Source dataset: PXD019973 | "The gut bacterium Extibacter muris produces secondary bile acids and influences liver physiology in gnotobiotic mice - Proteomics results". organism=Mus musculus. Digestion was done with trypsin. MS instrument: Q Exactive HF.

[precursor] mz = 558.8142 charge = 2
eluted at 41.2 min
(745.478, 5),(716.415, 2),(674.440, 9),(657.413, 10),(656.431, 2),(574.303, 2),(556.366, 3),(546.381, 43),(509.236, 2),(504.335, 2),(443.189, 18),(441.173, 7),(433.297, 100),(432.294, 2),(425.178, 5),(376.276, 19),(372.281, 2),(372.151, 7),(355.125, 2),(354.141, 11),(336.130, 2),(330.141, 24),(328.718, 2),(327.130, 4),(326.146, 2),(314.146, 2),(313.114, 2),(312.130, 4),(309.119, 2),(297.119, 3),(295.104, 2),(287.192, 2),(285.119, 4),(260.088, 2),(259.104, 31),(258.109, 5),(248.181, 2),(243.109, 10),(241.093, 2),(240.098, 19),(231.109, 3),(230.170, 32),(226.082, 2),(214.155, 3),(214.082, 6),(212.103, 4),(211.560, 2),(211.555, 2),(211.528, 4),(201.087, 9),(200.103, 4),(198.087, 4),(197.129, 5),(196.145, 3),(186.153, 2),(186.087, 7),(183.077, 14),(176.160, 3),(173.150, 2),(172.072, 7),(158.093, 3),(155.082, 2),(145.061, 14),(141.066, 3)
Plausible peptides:
- (+42.01)-ASGNAQIGK(+229.16) [secure, 99%]
Modifications: acetylation on the N-terminus and a TMT 6/10/11-plex tag on K9; Molecular formula: C44[13C]4H82N13[15N]O16; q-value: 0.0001; Protein match: Peroxiredoxin-2 (Prdx2, Q61171); Protein positions: 2-10; Order not fixed by the main ion series: A1-S2
Peak assignments: 376.276 [y1 +K(+229.16)]; 433.297 [y2 +G]; 546.381 [y3 +I]; 674.440 [y4 +Q]; 745.478 [y5 +A]; 201.087 [b2 +(+42.01)-AS]; 258.109 [b3 +G]; 372.151 [b4 +N]; 443.189 [b5 +A]; 656.431 [y4-H2O]; 657.413 [y4-NH3]; 183.077 [b2-H2O]; 240.098 [b3-H2O]; 354.141 [b4-H2O]; 355.125 [b4-NH3]; 425.178 [b5-H2O]; 145.061 [int. SG]; 158.093 [int. NA-CO]; 172.072 [int. GN]; 186.087 [int. NA]; 200.103 [int. AQ]; 241.093 [int. SGN-H2O]; 243.109 [int. GNA]; 259.104 [int. SGN]; 314.146 [int. NAQ]; 330.141 [int. SGNA]; 230.170 [cleaved tag]